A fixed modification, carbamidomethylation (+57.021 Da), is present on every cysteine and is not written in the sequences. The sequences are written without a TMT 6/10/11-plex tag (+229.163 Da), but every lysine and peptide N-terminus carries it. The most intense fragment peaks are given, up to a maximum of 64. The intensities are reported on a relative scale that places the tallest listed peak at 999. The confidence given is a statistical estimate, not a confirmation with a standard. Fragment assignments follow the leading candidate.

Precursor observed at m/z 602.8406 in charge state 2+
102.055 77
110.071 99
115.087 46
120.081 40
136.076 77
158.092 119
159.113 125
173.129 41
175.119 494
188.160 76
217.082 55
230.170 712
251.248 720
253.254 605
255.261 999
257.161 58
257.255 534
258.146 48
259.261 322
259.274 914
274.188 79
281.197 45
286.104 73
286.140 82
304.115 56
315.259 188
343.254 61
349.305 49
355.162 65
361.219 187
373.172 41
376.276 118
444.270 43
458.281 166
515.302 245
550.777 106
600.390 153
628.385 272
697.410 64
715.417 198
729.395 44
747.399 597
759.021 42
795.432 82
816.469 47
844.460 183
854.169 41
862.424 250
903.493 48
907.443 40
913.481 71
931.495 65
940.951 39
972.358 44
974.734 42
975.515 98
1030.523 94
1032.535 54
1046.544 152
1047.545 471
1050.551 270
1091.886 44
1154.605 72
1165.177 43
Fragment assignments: [(102.055, "E immonium"), (158.092, "y1-NH3"), (175.119, "y1"), (230.170, "tag ion"), (257.161, "y2-NH3"), (258.146, "int(GLS)"), (274.188, "y2"), (286.104, "int(SES-H2O)"), (286.140, "int(DGL)"), (304.115, "int(SES)"), (315.259, "a1"), (343.254, "b1"), (361.219, "y3"), (373.172, "int(DGLS)"), (458.281, "b2"), (515.302, "b3"), (600.390, "a4"), (628.385, "b4"), (697.410, "b5-H2O"), (715.417, "b5"), (729.395, "y7-H2O"), (747.399, "y7"), (816.469, "a6"), (844.460, "b6"), (862.424, "y8"), (903.493, "a7"), (913.481, "b7-H2O"), (931.495, "b7")]
Best hit: IDGLSESVR (prob. 0.99)
Modifications: only the fixed ones
Calculated mass: 1203.6662 Da
Precursor error: +0.4 ppm
Matched intensity: 41%
Bonds covered: 8 of 8
Residues whose order the peaks leave open: none

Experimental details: Sample source (organism): Mytilus galloprovincialis. The sample: run type: fraction series; material: hemocytes; tmt mix: 5 control and 5 Vibrio splendidus infected pools; fraction: high pH fraction 3. Proteolytic enzyme: trypsin. Tandem mass spectra were obtained on LTQ Orbitrap Elite.